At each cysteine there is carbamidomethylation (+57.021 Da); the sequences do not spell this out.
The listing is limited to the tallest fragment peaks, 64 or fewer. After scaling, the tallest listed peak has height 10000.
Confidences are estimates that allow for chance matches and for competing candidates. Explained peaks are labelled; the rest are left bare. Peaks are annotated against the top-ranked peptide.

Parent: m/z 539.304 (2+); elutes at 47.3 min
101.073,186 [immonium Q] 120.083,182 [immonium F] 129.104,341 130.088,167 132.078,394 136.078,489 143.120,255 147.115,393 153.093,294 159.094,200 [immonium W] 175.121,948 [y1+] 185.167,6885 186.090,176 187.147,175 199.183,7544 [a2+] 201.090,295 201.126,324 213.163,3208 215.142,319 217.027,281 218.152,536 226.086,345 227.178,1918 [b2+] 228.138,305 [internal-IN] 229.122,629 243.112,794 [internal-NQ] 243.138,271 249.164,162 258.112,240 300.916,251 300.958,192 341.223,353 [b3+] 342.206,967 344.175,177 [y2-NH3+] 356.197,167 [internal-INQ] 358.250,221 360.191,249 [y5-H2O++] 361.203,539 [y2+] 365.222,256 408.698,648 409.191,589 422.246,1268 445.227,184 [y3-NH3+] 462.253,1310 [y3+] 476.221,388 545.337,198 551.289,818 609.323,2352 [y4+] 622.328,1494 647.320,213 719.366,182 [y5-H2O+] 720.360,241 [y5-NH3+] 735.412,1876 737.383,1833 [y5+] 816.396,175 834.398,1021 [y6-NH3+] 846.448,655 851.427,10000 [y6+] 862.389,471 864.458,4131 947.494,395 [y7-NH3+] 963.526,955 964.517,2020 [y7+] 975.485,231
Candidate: IINQFTWR, high
Chemical formula: C51H76N14O12
Share of listed intensity explained: 51%
Protein: UDP-N-acetylglucosamine 2-epimerase (Non-hydrolyzing) (wecB, A0AAW9JSX2)
Position in protein: 366-373
Species: Carnobacterium maltaromaticum
Residues whose order the peaks leave open: none
Probably co-isolated: IVELAEGFAK (2+), giving 147.12 y1+ | 213.16 b2+ | 218.15 y2+ | 342.21 b3+ | 365.22 y3+ | 422.25 y4+ | 551.29 y5+ | 622.33 y6+ | 735.41 y7+ | 864.46 y8+ | 963.53 y9+

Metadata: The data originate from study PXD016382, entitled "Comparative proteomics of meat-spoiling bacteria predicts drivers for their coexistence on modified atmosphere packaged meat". Experimental condition: material: bacterial cells; medium: meat simulation medium; time: exponential growth phase. Digestion: trypsin. The instrument was Q Exactive HF-X, and the fragmentation method was HCD.